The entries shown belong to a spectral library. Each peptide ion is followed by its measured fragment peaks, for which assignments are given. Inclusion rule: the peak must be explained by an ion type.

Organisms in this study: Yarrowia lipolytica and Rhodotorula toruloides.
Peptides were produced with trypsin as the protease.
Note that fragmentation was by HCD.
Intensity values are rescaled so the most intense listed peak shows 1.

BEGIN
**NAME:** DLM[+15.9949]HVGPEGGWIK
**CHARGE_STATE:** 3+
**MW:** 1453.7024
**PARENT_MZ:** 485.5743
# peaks
#1 (110.070, 0.16) (H immonium)
#2 (129.101, 0.12) (y1-H2O)
#3 (147.112, 0.19) (y1)
#4 (159.091, 0.12) (W immonium)
#5 (201.122, 1.00) (a2)
#6 (229.117, 0.12) (b2)
#7 (285.101, 0.18) (int M[+15.9949]H)
#8 (301.129, 0.11) (int GGW)
#9 (384.168, 0.18) (int M[+15.9949]HV)
#10 (393.711, 0.42) (y7++)
#11 (422.222, 0.12) (y8++)
#12 (441.195, 0.10) (int M[+15.9949]HVG)
#13 (447.229, 0.10) (y12+++)
#14 (503.298, 0.09) (y4)
#15 (513.211, 0.11) (b4)
#16 (540.285, 0.21) (y10++)
#17 (560.319, 0.60) (y5)
#18 (581.804, 0.20) (y11-CH4SO++)
#19 (604.795, 0.11) (y11-H2O++)
#20 (612.281, 0.10) (b5)
#21 (613.803, 0.90) (y11++)
#22 (669.304, 0.35) (b6)
#23 (671.349, 0.22) (y6-H2O)
#24 (689.362, 0.52) (y6)
#25 (786.414, 0.24) (y7)
#26 (843.435, 0.49) (y8)
#27 (942.504, 0.26) (y9)
END
Confidence in the match: very high

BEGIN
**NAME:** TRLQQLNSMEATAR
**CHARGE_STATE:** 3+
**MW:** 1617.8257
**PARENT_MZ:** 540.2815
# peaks
#1 (175.118, 0.16) (y1)
#2 (314.180, 0.17) (b5++)
#3 (347.203, 0.13) (y3)
#4 (418.240, 0.63) (y4)
#5 (462.255, 0.11) (b8-H2O++)
#6 (471.260, 0.18) (b8++)
#7 (499.297, 0.34) (b4)
#8 (529.273, 0.12) (y5-H2O)
#9 (547.282, 1.00) (y5)
#10 (627.356, 0.82) (b5)
#11 (678.322, 0.41) (y6)
#12 (712.443, 0.12) (a6)
#13 (740.439, 0.38) (b6)
#14 (765.354, 0.61) (y7)
#15 (854.482, 0.26) (b7)
#16 (861.387, 0.16) (y8-H2O)
#17 (862.374, 0.17) (y8-NH3)
#18 (879.398, 0.67) (y8)
#19 (923.500, 0.13) (b8-H2O)
#20 (941.514, 0.20) (b8)
END
Confidence in the match: very high